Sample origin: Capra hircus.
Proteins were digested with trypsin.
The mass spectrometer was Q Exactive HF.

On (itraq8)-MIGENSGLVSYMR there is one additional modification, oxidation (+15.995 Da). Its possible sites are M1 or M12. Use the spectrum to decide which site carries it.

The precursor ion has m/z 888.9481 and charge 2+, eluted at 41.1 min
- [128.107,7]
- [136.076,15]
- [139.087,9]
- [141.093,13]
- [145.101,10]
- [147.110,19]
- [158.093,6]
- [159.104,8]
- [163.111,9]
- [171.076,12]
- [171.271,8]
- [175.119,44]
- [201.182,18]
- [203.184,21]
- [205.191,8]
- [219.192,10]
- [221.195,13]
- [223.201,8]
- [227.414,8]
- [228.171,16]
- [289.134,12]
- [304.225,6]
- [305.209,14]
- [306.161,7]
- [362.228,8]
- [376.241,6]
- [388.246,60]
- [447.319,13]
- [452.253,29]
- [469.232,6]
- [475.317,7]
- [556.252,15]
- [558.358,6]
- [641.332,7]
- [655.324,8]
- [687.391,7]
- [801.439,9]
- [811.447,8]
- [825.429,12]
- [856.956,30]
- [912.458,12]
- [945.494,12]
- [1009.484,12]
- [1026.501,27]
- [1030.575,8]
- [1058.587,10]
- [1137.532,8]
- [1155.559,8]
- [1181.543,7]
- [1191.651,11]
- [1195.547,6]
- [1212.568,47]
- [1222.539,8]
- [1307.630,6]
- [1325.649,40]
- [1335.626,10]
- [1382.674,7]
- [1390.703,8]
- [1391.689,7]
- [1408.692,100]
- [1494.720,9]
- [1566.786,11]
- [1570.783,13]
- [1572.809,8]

(itraq8)-M(ox)IGENSGLVSYMR, modified at M1. On the basis of b1 at 452.253, y11 at 1212.568 and y12 at 1325.649, the site that fits is M1, not M12.

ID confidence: high
Annotation:
  136.076 Imm-Y
  158.093 y1-NH3
  175.119 y1
  289.134 y2-NH3
  306.161 y2
  452.253 b1
  469.232 y3
  556.252 y4
  558.358 b3-CH4SO
  655.324 y5
  801.439 b5-CH4SO
  825.429 y7
  856.956 precursor-CH4SO(2+)
  912.458 y8
  945.494 b7-CH4SO
  1009.484 b7
  1026.501 y9
  1137.532 y10-H2O
  1155.559 y10
  1195.547 y11-NH3
  1212.568 y11
  1307.630 y12-H2O
  1325.649 y12